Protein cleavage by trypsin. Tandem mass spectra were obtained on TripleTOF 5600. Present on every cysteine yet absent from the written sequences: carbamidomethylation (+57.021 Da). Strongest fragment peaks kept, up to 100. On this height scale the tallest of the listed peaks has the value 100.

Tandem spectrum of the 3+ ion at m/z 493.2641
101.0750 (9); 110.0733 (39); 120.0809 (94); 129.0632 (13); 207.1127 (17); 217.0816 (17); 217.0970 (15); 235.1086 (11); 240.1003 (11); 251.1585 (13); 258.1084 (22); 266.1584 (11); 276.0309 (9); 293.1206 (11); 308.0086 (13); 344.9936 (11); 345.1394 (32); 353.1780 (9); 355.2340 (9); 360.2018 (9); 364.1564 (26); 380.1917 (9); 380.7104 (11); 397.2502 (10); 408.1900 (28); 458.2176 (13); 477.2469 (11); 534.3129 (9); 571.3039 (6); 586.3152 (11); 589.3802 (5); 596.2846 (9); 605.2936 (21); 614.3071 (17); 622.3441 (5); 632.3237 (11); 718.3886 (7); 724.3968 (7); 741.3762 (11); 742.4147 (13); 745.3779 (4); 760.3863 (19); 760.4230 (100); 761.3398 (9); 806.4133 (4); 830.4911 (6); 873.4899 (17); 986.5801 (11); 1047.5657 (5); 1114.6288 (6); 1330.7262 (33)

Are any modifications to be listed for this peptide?
The answer is no.

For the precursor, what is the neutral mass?
Mass (neutral) 1476.770 Da, computed as (m/z − 1.00728) × 3.

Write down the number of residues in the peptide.
A total of 12 residues.

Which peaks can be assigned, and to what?
110.0733 -> imm H, 120.0809 -> imm F, 207.1127 -> a2, 217.0816 -> SE internal, 217.0970 -> b2-H2O, 235.1086 -> b2, 240.1003 -> EQ-H2O internal, 258.1084 -> EQ internal, 345.1394 -> SEQ internal, 355.2340 -> QLL internal, 364.1564 -> b3, 380.1917 -> EHL internal, 380.7104 -> y6^2+, 397.2502 -> y3, 477.2469 -> LPEH internal, 534.3129 -> y4, 605.2936 -> b5, 614.3071 -> PEHLH internal, 622.3441 -> y10^2+, 718.3886 -> b6, 760.4230 -> y6, 873.4899 -> y7, 986.5801 -> y8, 1114.6288 -> y9, 1330.7262 -> y11

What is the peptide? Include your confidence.
FSEQLLPEHLHK [99%]

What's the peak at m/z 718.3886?
The ion at m/z 718.3886 is b6, corresponding to the first 6 residues (FSEQLL), charge 1+.

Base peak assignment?
m/z 760.4230: y6, the last 6 residues (PEHLHK), charge 1+.

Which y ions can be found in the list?
y3, y4, y6, y7, y8, y9, y10 and y11.